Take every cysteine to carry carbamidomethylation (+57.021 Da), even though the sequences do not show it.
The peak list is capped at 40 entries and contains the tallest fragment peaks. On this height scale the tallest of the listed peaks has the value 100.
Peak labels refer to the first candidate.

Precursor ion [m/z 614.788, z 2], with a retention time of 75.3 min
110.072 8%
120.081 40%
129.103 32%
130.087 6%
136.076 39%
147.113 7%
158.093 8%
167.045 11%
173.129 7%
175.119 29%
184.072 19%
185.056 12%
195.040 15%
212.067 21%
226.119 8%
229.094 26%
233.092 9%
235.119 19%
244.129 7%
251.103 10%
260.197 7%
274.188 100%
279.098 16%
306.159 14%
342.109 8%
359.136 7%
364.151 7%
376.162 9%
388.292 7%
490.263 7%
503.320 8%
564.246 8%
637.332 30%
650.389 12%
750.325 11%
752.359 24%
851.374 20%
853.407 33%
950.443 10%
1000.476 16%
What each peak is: 120.081 (imm F) | 158.093 (y_1-NH3) | 175.119 (y_1) | 212.067 (b_2-NH3) | 229.094 (b_2) | 274.188 (y_2) | 359.136 (b_3-NH3) | 364.151 (internal FTD) | 376.162 (b_3) | 490.263 (y_4) | 637.332 (y_5) | 752.359 (y_6) | 853.407 (y_7) | 1000.476 (y_8)
Candidate: NNFTDFTDVR (prob. 99%)
Formula: C53H77N15O19 | Calculated monoisotopic mass: 1227.5520 Da | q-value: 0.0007 | From protein: Adenosine 5'-monophosphoramidase HINT3 (Hint3, Q9CPS6) | Order not fixed by the main ion series: T7-D8

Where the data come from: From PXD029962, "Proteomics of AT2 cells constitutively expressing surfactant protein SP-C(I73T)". Sample source (organism): Mus musculus. Sample conditions: strain: C57BL/6J; material: isolated lung alveolar type 2 cells; genotype: Sftpc I73T knock-in with Emc3 deletion in AT2 cells (I73T/CreERT;Emc3 flox/flox). The proteins had been digested by trypsin. Fragmentation: HCD; instrument: Q Exactive HF.